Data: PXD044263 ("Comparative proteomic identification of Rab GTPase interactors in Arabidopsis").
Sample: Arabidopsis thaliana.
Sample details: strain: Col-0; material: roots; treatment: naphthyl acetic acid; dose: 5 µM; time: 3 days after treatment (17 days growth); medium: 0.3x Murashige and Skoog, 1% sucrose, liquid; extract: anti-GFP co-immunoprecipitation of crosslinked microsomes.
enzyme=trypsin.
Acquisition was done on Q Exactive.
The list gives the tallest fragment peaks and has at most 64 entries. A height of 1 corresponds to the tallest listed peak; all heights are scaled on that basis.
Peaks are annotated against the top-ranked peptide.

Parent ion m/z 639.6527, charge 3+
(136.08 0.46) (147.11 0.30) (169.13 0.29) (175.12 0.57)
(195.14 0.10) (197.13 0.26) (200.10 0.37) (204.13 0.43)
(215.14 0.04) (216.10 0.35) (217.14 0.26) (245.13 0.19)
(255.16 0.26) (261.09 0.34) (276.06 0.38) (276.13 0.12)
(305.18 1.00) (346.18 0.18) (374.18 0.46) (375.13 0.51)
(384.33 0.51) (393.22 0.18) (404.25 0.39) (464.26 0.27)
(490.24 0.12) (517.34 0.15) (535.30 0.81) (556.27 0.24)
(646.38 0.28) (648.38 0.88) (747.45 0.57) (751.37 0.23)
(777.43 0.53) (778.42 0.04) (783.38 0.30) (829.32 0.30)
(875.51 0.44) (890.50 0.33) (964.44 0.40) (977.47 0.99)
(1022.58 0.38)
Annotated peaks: 136.08 (imm Y), 147.11 (y1), 204.13 (y2), 276.06 (b2), 305.18 (y3), 374.18 (LME internal), 375.13 (b3), 404.25 (y4), 517.34 (y5), 646.38 (y6), 829.32 (b7), 890.50 (y8)
Sequences that fit:
  C(cam)DVYSFGVVLMELVTGK: 0.99
Chemical formula: C86H137N19O26S2 | Monoisotopic mass: 1915.9424 Da | Mass error: -3.2 ppm | Matched intensity: 33% | Backbone bonds with an ion: 10 of 16 | Measured neutral mass: 1915.936 Da | Order not fixed by the main ion series: C1-D2, Y4-G7, L10-M11